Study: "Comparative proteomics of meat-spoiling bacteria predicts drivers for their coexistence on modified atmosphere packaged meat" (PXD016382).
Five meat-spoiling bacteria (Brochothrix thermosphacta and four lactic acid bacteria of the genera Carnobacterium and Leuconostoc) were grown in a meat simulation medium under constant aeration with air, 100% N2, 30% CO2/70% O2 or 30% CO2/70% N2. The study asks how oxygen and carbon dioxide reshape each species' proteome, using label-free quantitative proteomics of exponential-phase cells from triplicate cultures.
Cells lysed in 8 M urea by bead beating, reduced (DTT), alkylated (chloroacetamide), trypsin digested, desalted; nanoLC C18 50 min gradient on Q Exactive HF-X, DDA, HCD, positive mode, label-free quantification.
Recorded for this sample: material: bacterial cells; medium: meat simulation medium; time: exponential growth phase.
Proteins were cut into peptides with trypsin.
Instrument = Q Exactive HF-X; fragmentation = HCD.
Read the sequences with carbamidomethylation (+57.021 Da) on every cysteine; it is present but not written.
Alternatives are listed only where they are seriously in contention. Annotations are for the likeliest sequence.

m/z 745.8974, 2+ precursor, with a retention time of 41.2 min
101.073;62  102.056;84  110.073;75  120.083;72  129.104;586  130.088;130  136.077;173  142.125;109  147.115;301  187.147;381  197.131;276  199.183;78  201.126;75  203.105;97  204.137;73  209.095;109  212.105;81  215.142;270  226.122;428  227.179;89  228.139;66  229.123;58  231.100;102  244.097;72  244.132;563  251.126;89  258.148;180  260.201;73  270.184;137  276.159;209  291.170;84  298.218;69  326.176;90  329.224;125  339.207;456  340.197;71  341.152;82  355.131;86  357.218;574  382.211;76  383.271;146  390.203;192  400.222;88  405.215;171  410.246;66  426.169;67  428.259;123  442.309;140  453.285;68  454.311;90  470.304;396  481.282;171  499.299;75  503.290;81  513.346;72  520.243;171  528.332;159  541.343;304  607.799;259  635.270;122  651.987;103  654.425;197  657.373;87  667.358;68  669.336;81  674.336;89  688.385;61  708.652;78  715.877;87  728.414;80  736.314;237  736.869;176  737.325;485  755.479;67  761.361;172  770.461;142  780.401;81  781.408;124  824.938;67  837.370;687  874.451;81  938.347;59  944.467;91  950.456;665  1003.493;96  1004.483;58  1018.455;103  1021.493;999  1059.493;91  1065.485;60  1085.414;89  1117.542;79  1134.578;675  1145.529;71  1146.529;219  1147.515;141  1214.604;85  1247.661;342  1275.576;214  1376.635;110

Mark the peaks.
147.115 = y1 +K, 204.137 = y2 +G, 291.170 = y3 +S, 405.215 = y4 +N, 520.243 = y5 +D, 635.270 = y6 +D, 736.314 = y7 +T, 837.370 = y8 +T, 950.456 = y9 +L, 1021.493 = y10 +A, 1134.578 = y11 +L, 1247.661 = y12 +L, 688.385 = y13 2+ +K, 244.132 = b2 +DK, 357.218 = b3 +L, 470.304 = b4 +L, 541.343 = b5 +A, 654.425 = b6 +L, 755.479 = b7 +T, 129.104 = y1-H2O, 130.088 = y1-NH3, 1117.542 = y11-NH3, 226.122 = b2-H2O, 339.207 = b3-H2O, 329.224 = a3, 442.309 = a4, 513.346 = a5, 199.183 = int LL-CO, 203.105 = int TT, 227.179 = int LL, 298.218 = int LLA

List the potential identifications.
1. DKLLALTTDDNSGK (secure)
Further peaks fit a co-eluting peptide: ITESDYNYINEK, charge 2, m/z 744.86; its peaks: 215.142 = b2, 276.159 = y2, 390.203 = y3, 503.290 = y4, 780.401 = y6, 1145.529 = y9